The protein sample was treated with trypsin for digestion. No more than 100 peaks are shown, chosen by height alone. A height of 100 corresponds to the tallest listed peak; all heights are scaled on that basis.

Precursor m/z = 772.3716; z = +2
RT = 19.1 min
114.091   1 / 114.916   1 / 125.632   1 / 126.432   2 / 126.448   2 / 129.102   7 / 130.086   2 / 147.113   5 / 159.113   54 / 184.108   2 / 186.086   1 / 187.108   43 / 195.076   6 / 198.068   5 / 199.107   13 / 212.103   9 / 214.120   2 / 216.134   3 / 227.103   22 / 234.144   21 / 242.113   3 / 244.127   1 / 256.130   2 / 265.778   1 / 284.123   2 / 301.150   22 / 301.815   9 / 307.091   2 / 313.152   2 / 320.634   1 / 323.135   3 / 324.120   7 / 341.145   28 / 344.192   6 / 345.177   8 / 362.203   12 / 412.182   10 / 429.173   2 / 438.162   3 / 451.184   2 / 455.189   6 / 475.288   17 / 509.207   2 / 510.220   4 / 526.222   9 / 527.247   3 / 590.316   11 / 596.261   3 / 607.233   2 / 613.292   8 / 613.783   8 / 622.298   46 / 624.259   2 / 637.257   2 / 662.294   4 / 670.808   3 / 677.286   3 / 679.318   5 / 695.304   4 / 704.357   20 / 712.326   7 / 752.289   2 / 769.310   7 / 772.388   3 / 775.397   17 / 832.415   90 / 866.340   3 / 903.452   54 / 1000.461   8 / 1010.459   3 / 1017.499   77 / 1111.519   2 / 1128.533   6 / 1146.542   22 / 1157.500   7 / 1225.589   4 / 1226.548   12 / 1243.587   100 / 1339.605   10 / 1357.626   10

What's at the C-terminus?
Lysine [K].

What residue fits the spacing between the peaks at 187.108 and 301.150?
The difference is 114.042, which corresponds to asparagine (N), residue mass 114.043.

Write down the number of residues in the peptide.
Number of residues: 15.

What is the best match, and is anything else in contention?
1. SVNPENAGANDLQSK	almost certain

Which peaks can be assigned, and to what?
129.102 [y1-H2O], 130.086 [y1-NH3], 147.113 [y1], 159.113 [a2], 184.108 [int NP-CO], 186.086 [int NA], 187.108 [b2], 199.107 [int PE-CO], 212.103 [int NP], 214.120 [int VN], 216.134 [y2-H2O], 227.103 [int PE], 234.144 [y2], 284.123 [b3-NH3], 301.150 [b3], 323.135 [int NPE-H2O], 341.145 [int NPE], 344.192 [y3-H2O], 345.177 [y3-NH3], 362.203 [y3], 412.182 [int PENA], 455.189 [int NPEN], 475.288 [y4], 510.220 [b5-NH3], 527.247 [b5], 590.316 [y5], 613.292 [y12-H2O²⁺], 613.783 [y12-NH3²⁺], 622.298 [y12²⁺], 624.259 [b6-NH3], 670.808 [y13-NH3²⁺], 679.318 [y13²⁺], 695.304 [b7-NH3], 704.357 [y6], 712.326 [b7], 775.397 [y7], 832.415 [y8], 903.452 [y9], 1000.461 [y10-NH3], 1017.499 [y10], 1128.533 [y11-H2O], 1146.542 [y11], 1225.589 [y12-H2O], 1226.548 [y12-NH3], 1243.587 [y12], 1339.605 [y13-H2O], 1357.626 [y13]

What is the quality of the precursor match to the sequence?
Theory gives m/z 772.3710; the error is then +0.8 ppm.